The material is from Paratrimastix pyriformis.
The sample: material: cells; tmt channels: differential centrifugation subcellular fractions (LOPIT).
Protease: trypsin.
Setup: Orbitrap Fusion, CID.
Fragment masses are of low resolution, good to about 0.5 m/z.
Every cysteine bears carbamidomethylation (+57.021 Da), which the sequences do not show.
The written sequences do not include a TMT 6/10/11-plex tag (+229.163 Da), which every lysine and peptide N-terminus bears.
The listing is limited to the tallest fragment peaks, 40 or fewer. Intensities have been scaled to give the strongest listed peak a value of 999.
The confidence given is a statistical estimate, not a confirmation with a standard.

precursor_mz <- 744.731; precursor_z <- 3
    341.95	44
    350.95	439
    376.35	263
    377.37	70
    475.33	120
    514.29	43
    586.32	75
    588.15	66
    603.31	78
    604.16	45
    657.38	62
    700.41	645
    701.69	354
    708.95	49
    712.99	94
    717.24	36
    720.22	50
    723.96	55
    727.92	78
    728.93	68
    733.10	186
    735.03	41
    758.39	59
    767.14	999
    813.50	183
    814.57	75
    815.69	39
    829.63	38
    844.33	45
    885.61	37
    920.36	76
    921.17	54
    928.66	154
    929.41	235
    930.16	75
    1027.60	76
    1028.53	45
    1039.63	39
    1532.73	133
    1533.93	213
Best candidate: GIWAGVDVM(ox)DNEPQVK (very strong, 99%)
Intensity explained: 63%
Bond coverage: 8 of 15
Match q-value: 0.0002
Source protein: Phosphoglycerate dehydrogenase (PAPYR_6384, A0ABQ8UHT1)
Residues: 275-290
Precursor neutral mass: 2231.171 Da
Order not shown by the fragments: G1-W3, G5-V6, D7-V8, M9-N11, P13-Q14
Marked peaks:
    341.95	44 n/a
    350.95	439 y4 2+
    376.35	263 y1
    377.37	70 y1 isotope
    475.33	120 y2
    514.29	43 b8 2+
    586.32	75 b3
    588.15	66 n/a
    603.31	78 n/a
    604.16	45 n/a
    657.38	62 b4
    700.41	645 y4
    701.69	354 n/a
    708.95	49 n/a
    712.99	94 n/a
    717.24	36 n/a
    720.22	50 n/a
    723.96	55 n/a
    727.92	78 n/a
    728.93	68 n/a
    733.10	186 n/a
    735.03	41 n/a
    758.39	59 n/a
    767.14	999 b12 2+
    813.50	183 b6
    814.57	75 b6 isotope
    815.69	39 n/a
    829.63	38 y5
    844.33	45 n/a
    885.61	37 n/a
    920.36	76 n/a
    921.17	54 n/a
    928.66	154 n/a
    929.41	235 b15 2+
    930.16	75 n/a
    1027.60	76 b8
    1028.53	45 b8 isotope
    1039.63	39 n/a
    1532.73	133 b12
    1533.93	213 n/a